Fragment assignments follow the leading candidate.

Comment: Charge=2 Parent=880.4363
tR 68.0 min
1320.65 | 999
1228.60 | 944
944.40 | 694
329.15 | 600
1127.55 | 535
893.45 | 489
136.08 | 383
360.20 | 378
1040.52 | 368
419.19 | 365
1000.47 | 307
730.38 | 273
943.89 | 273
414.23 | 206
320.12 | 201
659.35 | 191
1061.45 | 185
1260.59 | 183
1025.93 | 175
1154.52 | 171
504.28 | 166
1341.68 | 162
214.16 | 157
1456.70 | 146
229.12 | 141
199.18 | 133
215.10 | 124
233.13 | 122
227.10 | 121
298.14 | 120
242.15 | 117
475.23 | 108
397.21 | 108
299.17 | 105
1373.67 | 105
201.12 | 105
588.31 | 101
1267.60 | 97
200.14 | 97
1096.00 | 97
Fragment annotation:
m/z 360.20: y3
m/z 475.23: y4
m/z 588.31: y5
m/z 659.35: y6
m/z 730.38: y7
m/z 893.45: y8
m/z 1040.52: y9
m/z 1127.55: y10
m/z 1228.60: y11
m/z 1341.68: y12
m/z 1456.70: y13
m/z 419.19: b4
m/z 201.12: int. DI-CO
m/z 229.12: int. DI
m/z 320.12: int. GFD
m/z 136.08: Y immonium
Leading candidate: VGFDITSFYAALDGQR
Estimated confidence: almost certain
Runners-up: none found
Mods: none
Chemical formula: C80H118N20O25
Precursor error: +0.2 ppm
Explained intensity: 47%
Backbone bonds with an ion: 11 of 15
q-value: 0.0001
Protein match: Slr6056 protein (slr6056, Q6YRU8)
Organism: Synechocystis sp.
Observed mass: 1758.858 Da

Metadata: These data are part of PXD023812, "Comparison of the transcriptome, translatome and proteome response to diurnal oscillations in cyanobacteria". The sample comes from Synechocystis sp. PCC 6803 substr. GT-I. The study asks why oscillating transcription under day-night cycles does not translate into oscillating protein levels in cyanobacteria. Synechocystis sp. PCC 6803 was grown in a turbidostat photobioreactor under an artificial sinusoidal day-night light regime and sampled at five diurnal time points in duplicate. The runs are the shotgun proteomics layer of a transcriptome, translatome and proteome comparison. Sample details: strain: PCC 6803 substrain GT-I; material: cells; medium: BG-11; setting: turbidostat photobioreactor, artificial day-night light regime, 7% CO2. The peptides come from proteins digested with trypsin. Instrument used: Q Exactive HF. Fragmentation used: HCD.